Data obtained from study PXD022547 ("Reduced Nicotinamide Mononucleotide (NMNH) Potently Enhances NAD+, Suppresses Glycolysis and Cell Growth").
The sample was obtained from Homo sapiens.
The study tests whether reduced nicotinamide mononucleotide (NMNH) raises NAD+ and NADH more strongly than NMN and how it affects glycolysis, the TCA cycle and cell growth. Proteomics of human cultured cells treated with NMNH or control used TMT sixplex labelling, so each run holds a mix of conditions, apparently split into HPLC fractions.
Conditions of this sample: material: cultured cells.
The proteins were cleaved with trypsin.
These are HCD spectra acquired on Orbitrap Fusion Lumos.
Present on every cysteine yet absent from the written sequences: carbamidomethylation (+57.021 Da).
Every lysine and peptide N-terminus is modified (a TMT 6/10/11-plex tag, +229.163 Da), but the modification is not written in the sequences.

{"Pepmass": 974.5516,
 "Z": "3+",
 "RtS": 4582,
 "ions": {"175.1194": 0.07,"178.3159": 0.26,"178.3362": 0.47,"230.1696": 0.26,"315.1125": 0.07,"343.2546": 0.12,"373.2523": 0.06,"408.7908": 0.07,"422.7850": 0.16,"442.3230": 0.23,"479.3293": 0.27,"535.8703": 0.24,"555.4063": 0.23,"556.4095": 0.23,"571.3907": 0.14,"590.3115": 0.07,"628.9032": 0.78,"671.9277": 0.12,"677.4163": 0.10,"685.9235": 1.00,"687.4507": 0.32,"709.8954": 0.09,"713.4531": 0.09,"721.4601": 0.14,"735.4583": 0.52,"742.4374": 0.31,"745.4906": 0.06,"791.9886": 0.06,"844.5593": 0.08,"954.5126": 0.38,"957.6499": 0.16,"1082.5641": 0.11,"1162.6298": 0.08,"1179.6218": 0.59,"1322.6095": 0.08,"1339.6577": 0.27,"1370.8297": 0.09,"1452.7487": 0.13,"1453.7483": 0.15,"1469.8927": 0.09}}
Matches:
1. KGTVLLADNVICPGAPDFLAHVR	99%
Mods: only the fixed ones | Molecular formula: C126[13C]8H219N33[15N]2O35S | Monoisotopic mass: 2920.6363 Da | Source protein: Catechol O-methyltransferase (COMT, P21964) | Observed mass: 2920.633 Da
Identified fragments: 175.1194 = y1, 742.4374 = y6, 954.5126 = y8, 1082.5641 = y10, 1179.6218 = y11, 590.3115 = y11²⁺, 1339.6577 = y12, 1452.7487 = y13, 745.4906 = b3, 373.2523 = b3²⁺, 844.5593 = b4, 422.7850 = b4²⁺, 957.6499 = b5, 479.3293 = b5²⁺, 535.8703 = b6²⁺, 571.3907 = b7²⁺, 628.9032 = b8²⁺, 1370.8297 = b9, 685.9235 = b9²⁺, 1469.8927 = b10, 735.4583 = b10²⁺, 791.9886 = b11²⁺, 1322.6095 = y12-NH3, 677.4163 = b9-NH3²⁺, 315.1125 = internal CPG, 230.1696 = tag ion, 1453.7483 = y13 M+1